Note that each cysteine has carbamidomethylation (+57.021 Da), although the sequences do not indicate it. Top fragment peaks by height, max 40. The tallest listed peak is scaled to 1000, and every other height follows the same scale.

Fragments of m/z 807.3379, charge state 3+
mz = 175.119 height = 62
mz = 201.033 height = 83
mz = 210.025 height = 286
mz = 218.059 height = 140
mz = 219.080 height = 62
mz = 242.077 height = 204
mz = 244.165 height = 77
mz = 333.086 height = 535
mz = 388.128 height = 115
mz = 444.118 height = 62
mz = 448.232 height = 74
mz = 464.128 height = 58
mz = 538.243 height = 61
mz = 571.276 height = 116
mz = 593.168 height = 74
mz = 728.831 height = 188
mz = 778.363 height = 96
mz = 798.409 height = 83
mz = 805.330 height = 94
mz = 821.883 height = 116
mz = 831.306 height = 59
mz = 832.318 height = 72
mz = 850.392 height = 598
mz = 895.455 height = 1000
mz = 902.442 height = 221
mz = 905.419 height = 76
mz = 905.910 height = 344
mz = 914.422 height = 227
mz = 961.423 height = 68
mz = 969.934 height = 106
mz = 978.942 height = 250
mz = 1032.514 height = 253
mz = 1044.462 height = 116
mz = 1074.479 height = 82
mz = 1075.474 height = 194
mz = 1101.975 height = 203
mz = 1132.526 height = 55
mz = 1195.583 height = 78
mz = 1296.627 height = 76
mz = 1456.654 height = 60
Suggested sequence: GCDMEQGSVCTYHPGAVHCVR
P(correct): 0.99
Alternative assignments: none found
Chemical formula: C97H150N32O33S4
Theoretical neutral mass: 2418.9926 Da
Precursor error: -0.3 ppm
Species: Homo sapiens
Residues whose order the peaks leave open: G1-C2, G15-V17, H18-V20
Peak labels: 175.119 (y1); 571.276 (y4); 798.409 (y7); 895.455 (y8); 448.232 (y8++); 1032.514 (y9); 1195.583 (y10); 1296.627 (y11); 1456.654 (y12); 728.831 (y12++); 778.363 (y13++); 821.883 (y14++); 850.392 (y15++); 914.422 (y16++); 978.942 (y17++); 1044.462 (y18++); 1101.975 (y19++); 218.059 (b2); 333.086 (b3); 464.128 (b4); 593.168 (b5); 905.419 (y16-H2O++); 905.910 (y16-NH3++); 969.934 (y17-H2O++); 831.306 (b15-H2O++)

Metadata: Sample species: Homo sapiens. Precursors were fragmented using HCD.